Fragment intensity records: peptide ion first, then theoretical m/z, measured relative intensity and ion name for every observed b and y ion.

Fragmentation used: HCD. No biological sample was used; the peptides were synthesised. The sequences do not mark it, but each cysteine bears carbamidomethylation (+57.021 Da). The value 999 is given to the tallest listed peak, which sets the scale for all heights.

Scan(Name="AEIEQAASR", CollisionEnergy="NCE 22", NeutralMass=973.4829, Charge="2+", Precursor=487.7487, m_z=[175.12,201.09,262.15,266.65,314.17,331.17,333.19,387.71,404.23,443.21,452.23,532.28,571.27,642.31,661.33,713.35,774.41], RelativeIntensity=[40,989,160,30,310,30,230,999,350,190,80,539,70,60,749,40,689], assignment=["y1","b2","y2","y5++","b3","y6++","y3","y7++","y4","b4","y8++","y5","b5","b6","y6","b7","y7"])

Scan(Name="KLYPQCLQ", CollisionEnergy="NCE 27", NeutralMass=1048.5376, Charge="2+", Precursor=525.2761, m_z=[147.08,242.19,260.16,315.68,395.70,405.25,420.19,452.24,502.30,548.25,630.36,645.30,790.39,808.37,903.48], RelativeIntensity=[799,120,180,80,130,769,130,20,30,40,180,999,350,170,430], assignment=["y1","b2","y2","b5++","b6++","b3","y3","b7++","b4","y4","b5","y5","b6","y6","b7"])

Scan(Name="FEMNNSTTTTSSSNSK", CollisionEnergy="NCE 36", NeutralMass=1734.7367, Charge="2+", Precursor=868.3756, m_z=[147.11,234.14,277.12,348.19,408.16,435.22,522.25,609.28,710.33,811.38,912.43,1013.47,1100.51,1214.55,1328.59], RelativeIntensity=[40,160,999,200,50,250,340,579,470,480,509,390,290,160,110], assignment=["y1","y2","b2","y3","b3","y4","y5","y6","y7","y8","y9","y10","y11","y12","y13"])

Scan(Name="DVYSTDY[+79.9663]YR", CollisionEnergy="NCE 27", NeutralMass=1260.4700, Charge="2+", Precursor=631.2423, m_z=[175.12,215.10,338.18,378.17,399.15,442.66,465.20,524.19,581.21,696.24,797.29,884.32,1047.38], RelativeIntensity=[40,330,40,130,40,20,30,310,110,250,589,999,659], assignment=["y1","b2","y2","b3","y5++","y6++","b4","y7++","y3","y4","y5","y6","y7"])

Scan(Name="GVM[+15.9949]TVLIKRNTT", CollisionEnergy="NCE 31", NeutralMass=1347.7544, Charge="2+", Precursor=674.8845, m_z=[157.10,304.13,405.18,423.26,472.80,491.26,504.25,523.32,564.83,596.84,615.36,617.33,619.35,646.37,730.42,732.44,845.52,944.59,1045.64,1128.66,1192.67], RelativeIntensity=[150,240,140,40,50,230,60,70,310,360,30,50,380,30,20,480,999,320,400,90,40], assignment=["b2","b3","b4","y7++","y8++","y4","b5","y9++","b10++","y10++","b11++","b6","y5","y11++","b7","y6","y7","y8","y9","b10","y10"])

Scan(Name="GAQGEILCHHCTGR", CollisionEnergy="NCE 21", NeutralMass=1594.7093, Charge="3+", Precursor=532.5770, m_z=[129.07,257.12,314.15,384.17,443.19,464.19,493.22,520.73,556.27,577.27,641.79,669.36,670.30,734.33], RelativeIntensity=[110,100,30,10,30,60,10,130,20,190,110,10,999,200], assignment=["b2","b3","b4","y6++","b5","y7++","y4","y8++","b6","y9++","y10++","b7","y11++","y12++"])

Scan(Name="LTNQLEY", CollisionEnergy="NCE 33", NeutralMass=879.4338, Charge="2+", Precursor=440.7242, m_z=[182.08,215.14,329.18,457.24,570.32,767.36], RelativeIntensity=[999,719,80,130,50,110], assignment=["y1","b2","b3","b4","b5","y6"])

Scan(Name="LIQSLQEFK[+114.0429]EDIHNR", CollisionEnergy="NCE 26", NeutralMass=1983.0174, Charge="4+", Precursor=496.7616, m_z=[175.12,213.61,227.18,270.16,289.16,327.67,342.51,355.23,391.53,392.19,426.22,434.55,442.27,477.23,513.26,514.93,539.30,543.94,555.35,565.96,586.62,586.79,624.32,651.32,654.33,683.41,715.34,771.89,783.37,815.40,879.43,1025.51], RelativeIntensity=[60,120,669,460,150,80,20,140,80,130,300,20,130,160,430,150,120,340,80,20,849,909,320,999,160,30,629,320,200,629,90,20], assignment=["y1","y3++","b2","y4++","y2","y5++","y7+++","b3","y8+++","y6++","y3","y9+++","b4","y10+++","y7++","y11+++","y4","y12+++","b5","b13+++","y13+++","y8++","y14+++","y9++","y5","b6","y10++","y11++","y6","y12++","y13++","y7"])

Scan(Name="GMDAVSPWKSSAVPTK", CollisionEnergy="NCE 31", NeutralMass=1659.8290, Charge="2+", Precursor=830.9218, m_z=[147.11,189.07,248.16,304.10,345.21,375.13,444.28,474.20,550.81,561.23,594.32,602.35,643.86,679.38,689.38,736.89,817.48,972.46,1003.56,1059.49,1100.61,1146.52,1187.64,1217.56,1286.71,1316.63,1472.77], RelativeIntensity=[120,50,90,190,999,240,50,70,70,60,150,20,30,90,80,50,40,20,30,20,290,20,280,70,40,250,10], assignment=["y1","b2","y2","b3","y3","b4","y4","b5","y10++","b6","y11++","y6","y12++","y13++","y7","y14++","y8","b9","y9","b10","y10","b11","y11","b12","y12","b13","y14"])

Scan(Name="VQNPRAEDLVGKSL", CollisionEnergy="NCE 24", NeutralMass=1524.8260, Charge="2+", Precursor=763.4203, m_z=[219.13,228.13,342.18,347.23,404.25,455.72,503.32,512.26,561.80,590.31,592.84,595.33,616.40,649.86,654.36,666.37,697.87,713.89,731.43,795.41,910.44,1023.52,1122.59,1179.61,1184.66,1298.71,1307.71], RelativeIntensity=[90,190,90,170,490,20,110,80,70,50,20,20,200,100,659,20,999,40,60,80,240,240,949,360,70,60,60], assignment=["y2","b2","b3","y3","y4","b8++","y5","b9++","b10++","b11++","y11++","b5","y6","y12++","b12++","b6","b13++","y13++","y7","b7","b8","b9","b10","b11","y11","y12","b12"])

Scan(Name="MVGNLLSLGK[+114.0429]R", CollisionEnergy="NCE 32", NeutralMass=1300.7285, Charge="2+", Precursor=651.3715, m_z=[175.12,231.12,288.14,402.18,417.26,474.28,515.26,536.32,585.85,587.36,628.35,674.39,787.48,900.56,1014.61,1071.63,1170.70], RelativeIntensity=[90,240,60,110,30,290,110,20,20,220,20,999,879,260,140,839,50], assignment=["y1","b2","b3","b4","y2","y3","b5","y9++","y10++","y4","b6","y5","y6","y7","y8","y9","y10"])